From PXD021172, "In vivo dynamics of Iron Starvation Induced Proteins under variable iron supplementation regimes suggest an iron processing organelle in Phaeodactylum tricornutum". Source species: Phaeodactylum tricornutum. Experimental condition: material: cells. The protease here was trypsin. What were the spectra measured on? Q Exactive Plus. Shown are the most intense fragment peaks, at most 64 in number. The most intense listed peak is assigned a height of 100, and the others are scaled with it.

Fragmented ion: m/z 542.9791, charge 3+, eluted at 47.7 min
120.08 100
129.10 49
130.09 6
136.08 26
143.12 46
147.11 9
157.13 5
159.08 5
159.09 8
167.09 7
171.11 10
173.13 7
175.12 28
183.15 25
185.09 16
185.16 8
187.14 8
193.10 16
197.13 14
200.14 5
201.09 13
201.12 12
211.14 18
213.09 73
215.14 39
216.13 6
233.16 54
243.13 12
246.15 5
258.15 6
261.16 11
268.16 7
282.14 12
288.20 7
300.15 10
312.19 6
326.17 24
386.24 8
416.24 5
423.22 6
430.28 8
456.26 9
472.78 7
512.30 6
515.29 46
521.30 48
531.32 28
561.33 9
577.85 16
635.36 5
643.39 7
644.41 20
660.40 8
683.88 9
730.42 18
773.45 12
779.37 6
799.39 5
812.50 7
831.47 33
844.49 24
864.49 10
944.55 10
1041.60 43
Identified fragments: 175.12 is y1 +R; 515.29 is y5; 258.15 is y5²⁺; 643.39 is y6 +K; 730.42 is y7 +S; 831.47 is y8 +T; 416.24 is y8²⁺; 944.55 is y9 +I; 472.78 is y9²⁺; 1041.60 is y10 +P; 521.30 is y10²⁺; 577.85 is y11²⁺ +L; 635.36 is y12²⁺ +D; 683.88 is y13²⁺ +P; 456.26 is y13³⁺; 261.16 is b2 +IF; 512.30 is y10-H2O²⁺; 233.16 is a2; 183.15 is internal LP-CO; 185.09 is internal PS; 187.14 is internal IT-CO; 197.13 is internal IT-H2O; 211.14 is internal LP; 213.09 is internal PD; 215.14 is internal IT; 216.13 is internal SK; 312.19 is internal PIT; 326.17 is internal PDL; 423.22 is internal PDLP; 120.08 is Imm-F
Possible sequences:
1. IFPDLPITSKPSGVR (0.99)
Modified residues: none
Monoisotopic mass: 1625.9141 Da
Mass error: +0.8 ppm
Intensity explained: 62%
Bonds covered: 10 of 14
Protein match: Ribosomal protein L16 (rpl16, F1DGP9)
Residues the ladder does not order: I1-F2, P11-V14
Likely co-fragmented peptide: ELAEITALAR (2+, m/z 543.81): 243.13 is b2; 246.15 is y2; 430.28 is y4; 531.32 is y5; 644.41 is y6; 773.45 is y7; 844.49 is y8